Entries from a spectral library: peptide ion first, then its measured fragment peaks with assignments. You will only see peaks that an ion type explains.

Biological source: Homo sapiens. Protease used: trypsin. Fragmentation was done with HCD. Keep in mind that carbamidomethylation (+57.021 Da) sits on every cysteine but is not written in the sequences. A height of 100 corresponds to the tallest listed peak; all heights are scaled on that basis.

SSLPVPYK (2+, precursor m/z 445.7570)
129.10 3 y1-H2O
136.08 16 immonium Y
147.08 9 a2
147.11 8 y1
157.06 4 b2-H2O
169.14 7 int PV-CO
175.07 14 b2
197.13 6 int PV
233.13 10 int PY-CO
261.12 12 int PY
270.15 18 b3-H2O
302.18 13 y5²⁺
310.18 8 y2
358.72 4 y6²⁺
389.22 4 y3-H2O
407.23 100 y3
506.30 6 y4
603.35 60 y5
716.44 10 y6
ID confidence: 99%

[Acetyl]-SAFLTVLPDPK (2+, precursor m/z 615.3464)
120.08 46 immonium F
129.10 17 y1-H2O
130.09 3 y1-NH3
147.11 8 y1
173.13 9 int TV-CO
183.08 44 b2-H2O
201.09 5 b2
201.12 17 int TV
215.14 5 int LT
226.16 20 y2-H2O
233.17 10 int FL-CO
244.17 100 y2
261.16 4 int FL
314.21 8 int LTV
326.17 3 int LPD
330.15 36 b3-H2O
348.16 9 b3
456.25 30 y4
569.33 14 y5
668.40 12 y6
769.45 26 y7
882.54 4 y8
ID confidence: 99%

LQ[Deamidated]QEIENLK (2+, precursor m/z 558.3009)
129.10 11 y1-H2O
130.09 5 y1-NH3
147.11 15 y1
215.14 100 a2
243.13 70 b2
258.11 14 int Q[Deamidated]Q
260.20 10 y2
354.16 4 b3-NH3
357.18 3 int IEN
371.19 16 b3
374.24 25 y3
428.23 13 y7-H2O²⁺
485.27 8 y4-H2O
500.24 12 b4
503.28 40 y4
616.37 43 y5
745.41 32 y6
855.46 11 y7-H2O
856.44 37 y7-NH3
873.47 61 y7
1002.52 8 y8
ID confidence: 95%